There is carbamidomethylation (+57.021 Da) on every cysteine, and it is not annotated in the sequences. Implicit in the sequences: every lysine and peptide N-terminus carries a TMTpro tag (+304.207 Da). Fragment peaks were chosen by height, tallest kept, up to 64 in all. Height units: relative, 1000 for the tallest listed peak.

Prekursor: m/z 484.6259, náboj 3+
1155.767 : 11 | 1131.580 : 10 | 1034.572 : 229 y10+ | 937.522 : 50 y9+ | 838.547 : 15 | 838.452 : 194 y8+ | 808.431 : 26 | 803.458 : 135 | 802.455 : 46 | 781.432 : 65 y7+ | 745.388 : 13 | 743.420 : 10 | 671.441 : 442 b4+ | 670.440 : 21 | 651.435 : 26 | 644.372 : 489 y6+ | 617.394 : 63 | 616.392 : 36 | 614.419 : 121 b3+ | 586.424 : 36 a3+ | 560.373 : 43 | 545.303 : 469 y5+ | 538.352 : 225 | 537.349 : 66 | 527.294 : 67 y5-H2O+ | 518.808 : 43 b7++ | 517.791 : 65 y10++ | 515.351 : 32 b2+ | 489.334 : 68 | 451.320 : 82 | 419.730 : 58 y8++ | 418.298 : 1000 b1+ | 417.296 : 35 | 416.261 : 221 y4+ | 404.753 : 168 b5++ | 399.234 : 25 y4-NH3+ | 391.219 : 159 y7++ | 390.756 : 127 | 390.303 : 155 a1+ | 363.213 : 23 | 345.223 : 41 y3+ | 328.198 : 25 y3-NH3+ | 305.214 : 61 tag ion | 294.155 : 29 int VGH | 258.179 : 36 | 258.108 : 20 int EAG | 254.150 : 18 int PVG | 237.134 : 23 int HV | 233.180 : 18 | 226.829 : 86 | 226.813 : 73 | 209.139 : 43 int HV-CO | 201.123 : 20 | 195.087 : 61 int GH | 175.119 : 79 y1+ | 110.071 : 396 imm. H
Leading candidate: IPVGHVEAGLR 0.99
Modified residues: only the fixed ones
Precursor error: -1.5 ppm
Backbone bonds with an ion: 9 of 10
Neutral mass: 1450.856 Da
Residues whose order the peaks leave open: G9-L10
Probable co-eluting peptide: IAAGADISK [z=3] - 451.32 [y1+], 489.33 [b2+], 538.35 [y2+], 560.37 [b3+], 617.39 [b4+], 651.44 [y3+], 803.46 [b6+]

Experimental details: Digestion was done with trypsin. These spectra were measured on Orbitrap Fusion Lumos.